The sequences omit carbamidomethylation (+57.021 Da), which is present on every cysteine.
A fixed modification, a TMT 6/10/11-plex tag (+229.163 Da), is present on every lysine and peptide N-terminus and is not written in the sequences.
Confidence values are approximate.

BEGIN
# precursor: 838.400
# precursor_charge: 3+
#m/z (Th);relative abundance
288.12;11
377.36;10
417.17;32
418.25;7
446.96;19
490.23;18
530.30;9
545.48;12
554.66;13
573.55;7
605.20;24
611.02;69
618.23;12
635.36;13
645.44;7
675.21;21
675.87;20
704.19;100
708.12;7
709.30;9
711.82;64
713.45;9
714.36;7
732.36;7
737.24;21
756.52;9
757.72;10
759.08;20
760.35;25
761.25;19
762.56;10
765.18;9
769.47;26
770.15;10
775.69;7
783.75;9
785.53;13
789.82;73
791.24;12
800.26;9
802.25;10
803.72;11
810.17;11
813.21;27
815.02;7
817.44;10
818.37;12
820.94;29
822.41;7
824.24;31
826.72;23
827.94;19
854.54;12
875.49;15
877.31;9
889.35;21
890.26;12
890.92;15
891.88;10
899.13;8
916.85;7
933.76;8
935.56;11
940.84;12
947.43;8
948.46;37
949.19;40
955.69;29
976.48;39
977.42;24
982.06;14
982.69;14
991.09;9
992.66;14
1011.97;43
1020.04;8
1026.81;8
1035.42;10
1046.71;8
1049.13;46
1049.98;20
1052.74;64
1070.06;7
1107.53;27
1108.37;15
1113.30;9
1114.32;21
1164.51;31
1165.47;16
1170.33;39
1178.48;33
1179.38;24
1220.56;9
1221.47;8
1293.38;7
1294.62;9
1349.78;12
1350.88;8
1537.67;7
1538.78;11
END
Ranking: {"FIQNCSQIEGMSEDDIELR": 0.99}
PTMs: only the fixed ones; Backbone bonds with an ion: 14 of 18; Protein match: Importin subunit beta-4 (KAP123, P40069); Location: 531-549; Protein's organism: Saccharomyces cerevisiae; Neutral mass: 2512.178 Da
Fragment assignments: 288.12 = y2+ | 377.36 = b1+ | 417.17 = y3+ | 418.25 = y3+ M+1 | 490.23 = b2+ | 530.30 = y4+ | 611.02 = b8++ | 645.44 = y5+ | 704.19 = b10++ or y12++ | 732.36 = b4+ | 760.35 = y6+ | 769.47 = b11++ | 813.21 = b12++ | 877.31 = b13++ | 889.35 = y7+ | 890.26 = y7+ M+1 | 948.46 = y16++ | 976.48 = y8+ | 977.42 = y8+ M+1 | 992.66 = b15++ | 1049.13 = b16++ | 1107.53 = y9+ or b7+ | 1164.51 = y10+ | 1165.47 = y10+ M+1 | 1170.33 = b18++ | 1220.56 = b8+ | 1221.47 = b8+ M+1 | 1349.78 = b9+ | 1350.88 = b9+ M+1 | 1537.67 = b11+

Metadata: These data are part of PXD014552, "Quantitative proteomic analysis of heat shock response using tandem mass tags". Sample from Saccharomyces cerevisiae. Sample conditions: run type: fraction series; method: TMT 2-plex, multinotch SPS-MS3, Orbitrap Fusion; fraction: super-fraction 8. Fragment m/z values are accurate only to about 0.5.